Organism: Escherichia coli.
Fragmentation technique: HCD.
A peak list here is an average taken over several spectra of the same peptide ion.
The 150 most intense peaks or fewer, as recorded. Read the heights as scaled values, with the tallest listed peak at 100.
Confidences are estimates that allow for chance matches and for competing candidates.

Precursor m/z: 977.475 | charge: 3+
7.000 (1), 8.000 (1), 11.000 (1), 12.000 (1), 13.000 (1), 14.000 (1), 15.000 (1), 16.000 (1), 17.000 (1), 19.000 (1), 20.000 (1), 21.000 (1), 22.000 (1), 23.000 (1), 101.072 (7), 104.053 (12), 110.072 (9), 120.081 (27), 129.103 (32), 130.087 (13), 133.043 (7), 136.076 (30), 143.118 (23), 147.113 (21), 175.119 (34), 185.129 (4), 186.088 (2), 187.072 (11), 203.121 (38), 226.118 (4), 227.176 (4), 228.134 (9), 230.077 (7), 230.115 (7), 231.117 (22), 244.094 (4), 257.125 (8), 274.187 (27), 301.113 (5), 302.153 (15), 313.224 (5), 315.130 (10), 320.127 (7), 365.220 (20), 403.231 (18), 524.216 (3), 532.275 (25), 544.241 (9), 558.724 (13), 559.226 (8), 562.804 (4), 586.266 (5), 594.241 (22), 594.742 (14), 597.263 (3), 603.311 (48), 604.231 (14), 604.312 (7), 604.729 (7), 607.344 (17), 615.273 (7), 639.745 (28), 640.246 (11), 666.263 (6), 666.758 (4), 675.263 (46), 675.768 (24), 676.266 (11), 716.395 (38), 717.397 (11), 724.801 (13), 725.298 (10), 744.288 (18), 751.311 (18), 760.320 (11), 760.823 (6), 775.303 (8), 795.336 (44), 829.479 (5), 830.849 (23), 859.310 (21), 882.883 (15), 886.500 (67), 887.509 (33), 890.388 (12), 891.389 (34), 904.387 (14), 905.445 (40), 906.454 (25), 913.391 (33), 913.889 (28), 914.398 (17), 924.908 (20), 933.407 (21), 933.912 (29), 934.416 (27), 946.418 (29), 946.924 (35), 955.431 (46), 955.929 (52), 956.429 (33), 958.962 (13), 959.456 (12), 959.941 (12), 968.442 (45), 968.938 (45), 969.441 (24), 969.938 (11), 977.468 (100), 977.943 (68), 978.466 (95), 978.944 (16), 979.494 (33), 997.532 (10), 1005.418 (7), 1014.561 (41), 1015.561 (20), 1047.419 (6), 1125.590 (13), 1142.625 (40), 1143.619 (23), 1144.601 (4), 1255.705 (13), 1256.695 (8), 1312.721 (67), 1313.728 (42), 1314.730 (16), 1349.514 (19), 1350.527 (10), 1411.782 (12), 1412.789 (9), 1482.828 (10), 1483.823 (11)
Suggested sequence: GAGETQAC(cam)GSGAC(cam)AAVAVGIQQGLLAEEVR
Confidence: 0.99
Modifications: carbamidomethylation on C8 and carbamidomethylation on C13 | Chemical formula: C119H200N38O44S2 | Share of listed intensity explained: 34% | Protein match: Diaminopimelate epimerase (dapF, P0A6K1) | Protein positions: 210-239 | Stretches of unproven order: G1-G3, T5-Q6, G9-A12, C13-A15
Ions assigned: a2 101.072, Imm-C(cam) 133.043, y1 175.119, b3 186.088, int(AVG) 228.134, y2 274.187, b4 315.130, y3 403.231, y4 532.275, b6 544.241, y10-H2O++ 562.804, b7-H2O 597.263, y5 603.311, y5 isotope 604.312, b7 615.273, y6 716.395, y6 isotope 717.397, b8 775.303, y7 829.479, y8 886.500, y8 isotope 887.509, parent+++ 977.468, y9-NH3 997.532, y9 1014.561, y9 isotope 1015.561, b12 1047.419, y10-NH3 1125.590, y10 1142.625, y10 isotope 1143.619, y11 1255.705, y11 isotope 1256.695, y12 1312.721, y12 isotope 1313.728, y12 2nd isotope 1314.730, b15 1349.514, b15 isotope 1350.527, y13 1411.782, y13 isotope 1412.789, y14 1482.828, y14 isotope 1483.823